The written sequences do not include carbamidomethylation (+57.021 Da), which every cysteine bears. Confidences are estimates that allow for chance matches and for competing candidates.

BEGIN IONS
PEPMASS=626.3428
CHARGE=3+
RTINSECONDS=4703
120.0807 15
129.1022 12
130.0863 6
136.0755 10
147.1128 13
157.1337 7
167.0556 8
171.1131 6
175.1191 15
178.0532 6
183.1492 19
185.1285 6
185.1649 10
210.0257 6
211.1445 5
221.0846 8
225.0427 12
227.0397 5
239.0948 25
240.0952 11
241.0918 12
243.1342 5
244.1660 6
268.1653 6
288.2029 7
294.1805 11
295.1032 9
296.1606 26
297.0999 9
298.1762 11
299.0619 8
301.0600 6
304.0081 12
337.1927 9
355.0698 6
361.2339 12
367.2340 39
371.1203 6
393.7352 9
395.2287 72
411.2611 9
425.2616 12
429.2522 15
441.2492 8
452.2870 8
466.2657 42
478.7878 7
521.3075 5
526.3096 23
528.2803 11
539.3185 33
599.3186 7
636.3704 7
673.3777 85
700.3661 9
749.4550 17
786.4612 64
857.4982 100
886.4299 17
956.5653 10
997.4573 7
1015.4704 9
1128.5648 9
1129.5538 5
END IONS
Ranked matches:
1) SPLLQPIIEGETASFFK (99%)
Formula: C88H137N19O26 | Monoisotopic mass: 1875.9982 Da | Precursor error: +4.4 ppm | From protein: Protein FAM13A (FAM13A, O94988) | Position in protein: 863-879 | Protein's organism: Homo sapiens
Matched peaks: [(120.0807, "immonium F"), (129.1022, "y1-H2O"), (130.0863, "y1-NH3"), (147.1128, "y1"), (294.1805, "y2"), (298.1762, "b3"), (411.2611, "b4"), (441.2492, "y3"), (521.3075, "b5-H2O"), (528.2803, "y4"), (539.3185, "b5"), (599.3186, "y5"), (636.3704, "b6"), (700.3661, "y6"), (749.4550, "b7"), (886.4299, "y8"), (997.4573, "y9-H2O"), (1015.4704, "y9"), (1128.5648, "y10")]

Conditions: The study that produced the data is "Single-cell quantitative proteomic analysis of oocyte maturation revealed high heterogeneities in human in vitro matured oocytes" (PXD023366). The sample under study is from Homo sapiens. Conditions of this sample: material: oocyte (single cell); time: metaphase II; treatment: in vitro maturation. Digested with trypsin. Instrument and fragmentation method: Q Exactive HF, HCD.